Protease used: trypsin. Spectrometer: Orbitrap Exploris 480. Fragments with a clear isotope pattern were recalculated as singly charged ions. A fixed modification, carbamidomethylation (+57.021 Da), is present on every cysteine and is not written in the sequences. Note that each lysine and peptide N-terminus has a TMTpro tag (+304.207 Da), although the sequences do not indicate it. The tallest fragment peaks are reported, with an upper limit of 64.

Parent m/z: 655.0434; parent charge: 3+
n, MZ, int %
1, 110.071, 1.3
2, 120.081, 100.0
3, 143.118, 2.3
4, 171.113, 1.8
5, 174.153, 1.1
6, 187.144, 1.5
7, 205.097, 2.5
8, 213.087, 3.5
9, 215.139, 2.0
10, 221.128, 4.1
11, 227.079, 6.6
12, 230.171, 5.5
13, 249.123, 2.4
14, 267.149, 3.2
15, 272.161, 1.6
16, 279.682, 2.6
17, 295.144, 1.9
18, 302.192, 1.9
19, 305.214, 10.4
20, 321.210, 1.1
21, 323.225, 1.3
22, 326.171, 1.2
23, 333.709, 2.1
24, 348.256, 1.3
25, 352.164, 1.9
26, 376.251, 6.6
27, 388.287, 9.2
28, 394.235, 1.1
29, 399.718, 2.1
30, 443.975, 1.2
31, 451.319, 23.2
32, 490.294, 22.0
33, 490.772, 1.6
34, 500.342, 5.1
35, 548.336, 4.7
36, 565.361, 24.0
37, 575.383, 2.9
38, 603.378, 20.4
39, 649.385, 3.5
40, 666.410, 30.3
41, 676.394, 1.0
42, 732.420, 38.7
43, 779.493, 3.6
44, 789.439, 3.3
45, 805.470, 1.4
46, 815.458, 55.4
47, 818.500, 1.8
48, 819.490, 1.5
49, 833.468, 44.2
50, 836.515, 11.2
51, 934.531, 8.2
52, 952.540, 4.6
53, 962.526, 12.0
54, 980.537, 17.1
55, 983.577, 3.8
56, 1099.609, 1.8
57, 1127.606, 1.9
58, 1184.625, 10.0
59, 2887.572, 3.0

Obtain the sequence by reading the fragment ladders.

Neutral precursor mass: 1962.108 Da, from m/z 655.0434 at charge 3+.

y fragments, read from the C-terminus, starting with one water and one proton (19.018):
y1 451.319: +432.301 = K(+304.21)
y2 565.361: +114.042 = N
y3 666.410: +101.049 = T
y4 779.493: +113.083 = L/I
y5 836.515: +57.022 = G
y6 983.577: +147.062 = F
Beyond the last y ion, up to the whole peptide (MH+): 979.54 = residues left unassigned

b ions, from the N-terminus, starting at a proton (1.007):
b1 376.251: +375.244 = A with the terminal +304.21
b2 490.294: +114.043 = N
b3 603.378: +113.084 = L/I
b4 732.420: +129.042 = E
b5 833.468: +101.048 = T
b6 980.537: +147.069 = F
b7 1127.606: +147.069 = F
b8 1184.625: +57.019 = G

The assignment is ANLETFFGLTNK, and calculation gives its mass as 1962.107 Da. The ladders do not distinguish L from I.

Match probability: 0.99
Assigned peaks:
* 120.081 = immonium F
* 815.458 = b5-H2O
* 833.468 = b5
* 732.420 = b4
* 666.410 = y3
* 565.361 = y2
* 451.319 = y1
* 490.294 = b2
* 603.378 = b3
* 980.537 = b6
* 962.526 = b6-H2O
* 836.515 = y5
* 305.214 = cleaved tag
* 1184.625 = b8
* 376.251 = b1
* 548.336 = y2-NH3
* 952.540 = a6
* 221.128 = internal TF-CO
* 983.577 = y6
* 779.493 = y4
* 649.385 = y3-NH3
* 267.149 = internal FF-CO
* 575.383 = a3
* 205.097 = internal FG
* 249.123 = internal TF
* 143.118 = internal GL-CO
* 333.709 = y3++
* 215.139 = internal LT
* 1127.606 = b7
* 295.144 = internal FF
* 352.164 = internal FFG
* 171.113 = internal GL
* 1099.609 = a7
* 818.500 = y5-H2O
* 272.161 = internal GLT
* 819.490 = y5-NH3
* 187.144 = internal LT-CO
* 805.470 = a5
* 348.256 = a1